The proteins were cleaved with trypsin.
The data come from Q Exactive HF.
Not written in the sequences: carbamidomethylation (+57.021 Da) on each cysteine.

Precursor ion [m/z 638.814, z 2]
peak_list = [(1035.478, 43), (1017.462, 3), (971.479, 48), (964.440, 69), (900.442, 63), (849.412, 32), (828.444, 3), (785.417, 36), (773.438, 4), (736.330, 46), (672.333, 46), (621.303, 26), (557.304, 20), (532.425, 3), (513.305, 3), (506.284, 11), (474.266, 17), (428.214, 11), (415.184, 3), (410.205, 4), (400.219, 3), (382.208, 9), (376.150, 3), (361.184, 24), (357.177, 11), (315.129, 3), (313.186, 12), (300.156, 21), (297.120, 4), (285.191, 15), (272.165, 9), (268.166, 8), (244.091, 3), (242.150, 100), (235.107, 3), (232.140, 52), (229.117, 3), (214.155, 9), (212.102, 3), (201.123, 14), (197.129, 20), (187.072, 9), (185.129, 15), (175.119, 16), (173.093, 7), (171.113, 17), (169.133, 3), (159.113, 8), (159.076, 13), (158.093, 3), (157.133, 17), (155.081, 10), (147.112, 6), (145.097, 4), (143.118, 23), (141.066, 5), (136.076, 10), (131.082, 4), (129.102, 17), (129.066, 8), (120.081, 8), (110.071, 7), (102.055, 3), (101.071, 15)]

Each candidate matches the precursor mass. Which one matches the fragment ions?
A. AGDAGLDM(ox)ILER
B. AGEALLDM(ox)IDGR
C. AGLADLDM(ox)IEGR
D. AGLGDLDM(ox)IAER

(C)
b and y ions matched to peaks: 4 for A, 3 for B, 13 for C and 4 for D.

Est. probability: 0.99
Labelled peaks:
| m/z | ion |
|---|---|
| 175.12 | y1 |
| 232.14 | y2 |
| 361.18 | y3 |
| 474.27 | y4 |
| 621.30 | y5 |
| 736.33 | y6 |
| 849.41 | y7 |
| 964.44 | y8 |
| 1035.48 | y9 |
| 129.07 | b2 |
| 242.15 | b3 |
| 313.19 | b4 |
| 428.21 | b5 |
| 158.09 | y1-NH3 |
| 557.30 | y5-CH4SO |
| 672.33 | y6-CH4SO |
| 785.42 | y7-CH4SO |
| 900.44 | y8-CH4SO |
| 971.48 | y9-CH4SO |
| 1017.46 | y9-H2O |
| 410.21 | b5-H2O |
| 101.07 | a2 |
| 214.16 | a3 |
| 285.19 | a4 |
| 400.22 | a5 |
| 143.12 | internal GL-CO |
| 157.13 | internal LA-CO |
| 159.08 | internal AD-CO |
| 171.11 | internal GL |
| 185.13 | internal LA |
| 187.07 | internal AD |
| 201.12 | internal DL-CO |
| 229.12 | internal DL |
| 300.16 | internal LAD |
| 357.18 | internal GLAD |
| 415.18 | internal ADLD |
| 102.06 | immonium E |